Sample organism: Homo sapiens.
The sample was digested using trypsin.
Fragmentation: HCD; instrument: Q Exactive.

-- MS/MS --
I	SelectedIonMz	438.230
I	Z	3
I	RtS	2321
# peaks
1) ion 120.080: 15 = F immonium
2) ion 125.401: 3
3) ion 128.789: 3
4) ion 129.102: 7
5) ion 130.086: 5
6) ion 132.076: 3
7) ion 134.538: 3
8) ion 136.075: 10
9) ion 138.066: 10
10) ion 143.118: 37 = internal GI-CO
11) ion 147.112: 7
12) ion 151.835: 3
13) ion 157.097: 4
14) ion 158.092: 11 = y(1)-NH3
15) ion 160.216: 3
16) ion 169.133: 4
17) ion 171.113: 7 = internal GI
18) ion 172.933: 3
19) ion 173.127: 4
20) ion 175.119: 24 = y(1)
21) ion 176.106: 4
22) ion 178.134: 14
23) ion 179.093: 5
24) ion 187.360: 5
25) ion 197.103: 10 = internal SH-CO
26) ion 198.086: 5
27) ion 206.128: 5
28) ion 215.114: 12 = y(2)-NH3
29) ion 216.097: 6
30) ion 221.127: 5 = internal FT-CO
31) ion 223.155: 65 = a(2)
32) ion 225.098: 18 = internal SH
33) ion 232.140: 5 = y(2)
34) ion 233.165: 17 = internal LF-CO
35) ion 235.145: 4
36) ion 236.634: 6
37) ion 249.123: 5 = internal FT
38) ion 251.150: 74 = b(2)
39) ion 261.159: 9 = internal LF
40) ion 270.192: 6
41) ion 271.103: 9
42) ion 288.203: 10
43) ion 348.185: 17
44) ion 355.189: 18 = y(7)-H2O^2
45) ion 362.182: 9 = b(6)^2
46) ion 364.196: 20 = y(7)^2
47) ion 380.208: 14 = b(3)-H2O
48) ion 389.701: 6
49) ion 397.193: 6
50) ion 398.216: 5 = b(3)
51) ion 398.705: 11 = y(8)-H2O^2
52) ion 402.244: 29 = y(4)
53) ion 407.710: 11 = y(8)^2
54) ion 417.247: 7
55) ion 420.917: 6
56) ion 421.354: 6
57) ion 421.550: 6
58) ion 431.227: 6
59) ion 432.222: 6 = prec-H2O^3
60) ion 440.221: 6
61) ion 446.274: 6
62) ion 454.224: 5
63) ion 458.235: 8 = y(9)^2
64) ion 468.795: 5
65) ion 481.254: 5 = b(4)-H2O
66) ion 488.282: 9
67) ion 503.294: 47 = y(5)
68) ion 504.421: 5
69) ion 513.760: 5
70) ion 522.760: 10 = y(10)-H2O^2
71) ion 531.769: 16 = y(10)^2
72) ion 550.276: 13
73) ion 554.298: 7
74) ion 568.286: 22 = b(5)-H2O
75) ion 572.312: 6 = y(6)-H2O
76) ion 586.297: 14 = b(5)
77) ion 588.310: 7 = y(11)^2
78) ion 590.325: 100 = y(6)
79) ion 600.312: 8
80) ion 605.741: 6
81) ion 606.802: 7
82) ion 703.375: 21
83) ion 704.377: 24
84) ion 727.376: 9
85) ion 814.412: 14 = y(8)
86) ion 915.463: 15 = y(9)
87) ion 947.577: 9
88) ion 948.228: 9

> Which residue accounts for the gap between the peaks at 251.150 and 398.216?
It works out to 147.066, which fits phenylalanine (F) (residue mass 147.068).

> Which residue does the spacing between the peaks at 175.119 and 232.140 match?
For a gap of 57.021, the match is glycine (G), with residue mass 57.021.

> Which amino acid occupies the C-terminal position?
Arginine, symbol R.

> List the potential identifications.
HLFTSHSTGIGR
Estimated probability: 0.99
Other contenders: none close

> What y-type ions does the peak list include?
y1, y2, y4, y5, y6, y7, y8, y9, y10 and y11.

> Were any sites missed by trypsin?
It has none.